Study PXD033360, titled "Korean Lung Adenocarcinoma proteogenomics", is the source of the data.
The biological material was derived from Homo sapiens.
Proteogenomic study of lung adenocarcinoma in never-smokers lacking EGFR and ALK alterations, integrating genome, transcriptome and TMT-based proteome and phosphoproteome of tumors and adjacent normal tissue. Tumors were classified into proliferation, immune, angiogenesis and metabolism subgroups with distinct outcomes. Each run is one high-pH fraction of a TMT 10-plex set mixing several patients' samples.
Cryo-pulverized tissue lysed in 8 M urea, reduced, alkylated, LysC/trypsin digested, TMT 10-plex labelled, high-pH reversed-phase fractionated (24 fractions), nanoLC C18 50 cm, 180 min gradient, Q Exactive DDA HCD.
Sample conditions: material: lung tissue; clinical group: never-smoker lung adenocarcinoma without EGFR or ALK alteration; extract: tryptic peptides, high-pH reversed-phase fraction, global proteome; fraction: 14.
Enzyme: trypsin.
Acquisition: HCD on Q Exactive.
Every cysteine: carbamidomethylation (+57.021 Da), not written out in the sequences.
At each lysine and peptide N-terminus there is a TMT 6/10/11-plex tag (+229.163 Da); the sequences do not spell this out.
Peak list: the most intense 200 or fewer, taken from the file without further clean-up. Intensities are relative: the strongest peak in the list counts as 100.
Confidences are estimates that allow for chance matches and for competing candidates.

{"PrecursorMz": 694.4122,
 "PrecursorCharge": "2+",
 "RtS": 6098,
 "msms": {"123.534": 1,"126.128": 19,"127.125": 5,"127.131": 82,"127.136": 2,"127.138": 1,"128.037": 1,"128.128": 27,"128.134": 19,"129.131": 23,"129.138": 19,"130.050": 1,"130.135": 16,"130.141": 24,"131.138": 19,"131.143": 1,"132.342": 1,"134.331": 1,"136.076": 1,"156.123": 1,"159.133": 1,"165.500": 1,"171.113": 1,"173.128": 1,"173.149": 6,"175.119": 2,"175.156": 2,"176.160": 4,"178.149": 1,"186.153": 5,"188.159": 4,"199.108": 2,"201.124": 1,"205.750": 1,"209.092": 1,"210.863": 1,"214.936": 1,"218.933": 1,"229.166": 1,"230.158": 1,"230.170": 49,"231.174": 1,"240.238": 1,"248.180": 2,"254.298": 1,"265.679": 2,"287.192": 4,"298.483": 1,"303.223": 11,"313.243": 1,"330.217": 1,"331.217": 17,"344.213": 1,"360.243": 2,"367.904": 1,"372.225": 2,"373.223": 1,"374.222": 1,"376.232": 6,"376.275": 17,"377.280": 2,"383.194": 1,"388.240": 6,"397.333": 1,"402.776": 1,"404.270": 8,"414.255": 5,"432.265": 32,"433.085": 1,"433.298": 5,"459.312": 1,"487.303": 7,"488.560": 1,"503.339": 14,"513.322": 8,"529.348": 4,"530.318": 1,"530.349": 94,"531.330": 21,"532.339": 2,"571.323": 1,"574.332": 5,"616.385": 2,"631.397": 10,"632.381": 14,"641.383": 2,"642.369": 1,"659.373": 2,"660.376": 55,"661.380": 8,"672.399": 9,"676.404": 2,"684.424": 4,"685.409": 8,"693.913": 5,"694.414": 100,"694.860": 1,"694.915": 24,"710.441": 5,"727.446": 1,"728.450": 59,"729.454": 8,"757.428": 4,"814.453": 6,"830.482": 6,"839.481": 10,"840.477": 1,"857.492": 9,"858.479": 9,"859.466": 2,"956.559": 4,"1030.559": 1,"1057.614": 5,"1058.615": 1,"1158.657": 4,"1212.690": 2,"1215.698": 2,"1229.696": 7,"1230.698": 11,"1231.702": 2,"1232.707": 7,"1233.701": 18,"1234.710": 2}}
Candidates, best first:
1) TTVEPTPGK	99%
Modifications: only the fixed ones
Molecular formula: C56[13C]8H108N12[15N]2O19
Precursor mass error: -1.9 ppm
Matched intensity: 83%
Protein match: Echinoderm microtubule-associated protein-like 4 (EML4, Q9HC35)
Observed mass: 1386.810 Da
Fragment ions:
parent++ 694.41
y3 530.35
reporter 127.13
y5 728.45
b4 660.38
tag ion 230.17
b2 432.27
reporter 128.13
parent++ 13C 694.92
reporter 130.14
reporter 129.13
b3 531.33
reporter 126.13
reporter 129.14
reporter 128.13
reporter 131.14
y1 376.28
b1 331.22
reporter 130.14
a4 632.38
a3 503.34
a1 303.22
y4 631.40
y6-H2O 839.48
b6 858.48
y6 857.49
parent-H2O++ 685.41
b4 13C 661.38
a2 404.27
y5 13C 729.45
b3-H2O 513.32
a6 830.48
y8 1057.61
b2-H2O 414.26
y5-H2O 710.44
reporter 127.13
y2 433.30
b5 757.43
y7 956.56
internal PT 199.11
b3 13C 532.34
reporter 127.14
y1 13C 377.28
tag ion 13C 231.17
reporter 131.14
y6-H2O 13C 840.48
b4-H2O 642.37
y8 13C 1058.62
internal PT-CO 171.11
internal TV-CO 173.13
reporter 127.14
internal TV 201.12